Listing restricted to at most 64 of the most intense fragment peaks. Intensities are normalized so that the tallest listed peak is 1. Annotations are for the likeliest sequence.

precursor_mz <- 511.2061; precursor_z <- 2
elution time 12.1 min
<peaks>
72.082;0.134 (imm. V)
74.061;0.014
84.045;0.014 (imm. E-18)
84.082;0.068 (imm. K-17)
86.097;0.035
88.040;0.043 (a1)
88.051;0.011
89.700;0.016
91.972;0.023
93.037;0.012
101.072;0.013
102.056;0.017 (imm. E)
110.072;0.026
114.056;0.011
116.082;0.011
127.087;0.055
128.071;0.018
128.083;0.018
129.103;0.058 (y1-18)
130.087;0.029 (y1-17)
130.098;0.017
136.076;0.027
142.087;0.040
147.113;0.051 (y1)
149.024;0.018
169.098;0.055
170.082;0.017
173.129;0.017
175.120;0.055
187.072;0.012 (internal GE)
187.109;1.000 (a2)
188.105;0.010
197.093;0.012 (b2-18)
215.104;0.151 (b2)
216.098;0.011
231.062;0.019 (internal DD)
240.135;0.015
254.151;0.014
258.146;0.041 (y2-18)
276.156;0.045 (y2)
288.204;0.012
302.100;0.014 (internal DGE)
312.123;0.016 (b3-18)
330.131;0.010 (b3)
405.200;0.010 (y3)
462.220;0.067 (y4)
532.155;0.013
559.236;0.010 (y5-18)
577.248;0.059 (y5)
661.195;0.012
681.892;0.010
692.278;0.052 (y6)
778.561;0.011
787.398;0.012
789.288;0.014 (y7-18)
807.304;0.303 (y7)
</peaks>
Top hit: DVDDDGEEK - secure
Theoretical neutral mass: 1020.3884 Da
Error: +9.1 ppm
Backbone bonds with an ion: 7 of 8
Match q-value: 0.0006
Protein's organism: Homo sapiens
Order not shown by the fragments: D1-V2

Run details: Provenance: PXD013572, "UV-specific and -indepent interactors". Species: Homo sapiens. Conditions of this sample: strain: U2OS Flp-In/T-REx; material: cells, chromatin-enriched fraction; treatment: UV-C irradiation; dose: 20 J/m2; time: 1 h after UV; medium: DMEM with 10% fetal bovine serum. Protease for the digest: trypsin. The instrument was Q Exactive, and the fragmentation method was HCD.